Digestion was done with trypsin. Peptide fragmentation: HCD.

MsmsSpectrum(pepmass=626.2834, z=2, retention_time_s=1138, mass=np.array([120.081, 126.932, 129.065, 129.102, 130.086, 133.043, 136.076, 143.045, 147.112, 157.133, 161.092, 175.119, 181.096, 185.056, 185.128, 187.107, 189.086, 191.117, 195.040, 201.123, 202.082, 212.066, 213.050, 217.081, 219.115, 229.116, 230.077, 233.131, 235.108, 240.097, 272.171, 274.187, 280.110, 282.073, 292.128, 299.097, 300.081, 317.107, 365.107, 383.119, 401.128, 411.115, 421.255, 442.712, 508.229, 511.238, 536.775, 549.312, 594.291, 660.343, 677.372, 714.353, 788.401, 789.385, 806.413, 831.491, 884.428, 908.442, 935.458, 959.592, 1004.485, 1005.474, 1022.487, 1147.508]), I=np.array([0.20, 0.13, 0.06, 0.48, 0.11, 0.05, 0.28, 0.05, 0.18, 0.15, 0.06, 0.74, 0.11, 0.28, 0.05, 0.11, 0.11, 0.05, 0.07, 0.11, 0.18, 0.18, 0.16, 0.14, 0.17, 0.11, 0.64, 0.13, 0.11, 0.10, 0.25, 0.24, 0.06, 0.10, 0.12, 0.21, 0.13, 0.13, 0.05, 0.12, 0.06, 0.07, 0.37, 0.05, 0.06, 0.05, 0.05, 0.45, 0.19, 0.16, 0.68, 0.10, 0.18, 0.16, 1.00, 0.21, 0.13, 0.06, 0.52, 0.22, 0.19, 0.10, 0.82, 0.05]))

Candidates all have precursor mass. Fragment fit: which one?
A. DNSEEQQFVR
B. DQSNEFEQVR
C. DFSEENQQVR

Which one? A, DNSEEQQFVR. Counting the matched b and y ions gives 10 for A, 2 for B and 2 for C.

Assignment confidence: 99%
Ions assigned:
120.081 imm F
175.119 y1
189.086 internal SE-CO
202.082 a2
212.066 b2-H2O
213.050 b2-NH3
217.081 internal SE
230.077 b2
274.187 y2
299.097 b3-H2O
300.081 b3-NH3
317.107 b3
421.255 y3
549.312 y4
660.343 y5-NH3
677.372 y5
788.401 y6-H2O
789.385 y6-NH3
806.413 y6
935.458 y7
1004.485 y8-H2O
1022.487 y8